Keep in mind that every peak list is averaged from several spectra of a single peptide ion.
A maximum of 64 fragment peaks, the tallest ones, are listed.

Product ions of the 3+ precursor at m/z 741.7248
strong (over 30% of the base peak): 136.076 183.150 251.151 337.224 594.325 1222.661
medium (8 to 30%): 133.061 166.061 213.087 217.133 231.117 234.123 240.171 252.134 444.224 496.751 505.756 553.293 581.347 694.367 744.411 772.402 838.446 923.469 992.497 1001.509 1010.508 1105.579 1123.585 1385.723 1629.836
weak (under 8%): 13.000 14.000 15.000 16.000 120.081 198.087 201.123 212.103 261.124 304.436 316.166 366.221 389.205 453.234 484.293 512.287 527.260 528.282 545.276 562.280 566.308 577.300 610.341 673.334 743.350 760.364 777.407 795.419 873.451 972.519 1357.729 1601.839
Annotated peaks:
| m/z | ion |
|---|---|
| 594.325 | y6 |
| 1222.661 | b11 |
| 136.076 | Y immonium |
| 251.151 | b2 |
| 213.087 | y2-NH3 |
| 1385.723 | b12 |
| 496.751 | b9-H2O 2+ |
| 252.134 | int(PGP) |
| 1123.585 | b10 |
| 1010.508 | b9 |
| 1105.579 | b10-H2O |
| 992.497 | b9-H2O |
| 133.061 | y1 |
| 838.446 | y8 |
| 1629.836 | b14 |
| 694.367 | b6 |
| 505.756 | b9 2+ |
| 923.469 | b8 |
| 553.293 | b10-H2O 2+ |
| 1001.509 | y9 |
| 444.224 | int(PFAQ) |
| 795.419 | b7 |
| 577.300 | y6-NH3 |
| 566.308 | b5 |
| 673.334 | int(PFAQTQ) |
| 261.124 | int(YP) |
| 545.276 | int(PFAQT) |
| 777.407 | b7-H2O |
| 212.103 | y2-H2O |
| 120.081 | F immonium |
| 1601.839 | a14 |
| 1357.729 | a12 |
| 389.205 | b7-H2O 2+ |
| 201.123 | int(SL) |
| 453.234 | b8-H2O 2+ |
| 316.166 | int(PFA) |
Putative IDs: {"IHPFAQTQSLVYPFPGPIPN": 0.99}
Chemical formula: C107H155N25O27 | Calculated mass: 2222.1524 Da | Explained intensity: 62% | Bonds covered: 11 of 19

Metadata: Derived from Escherichia coli. The spectra were recorded with HCD fragmentation.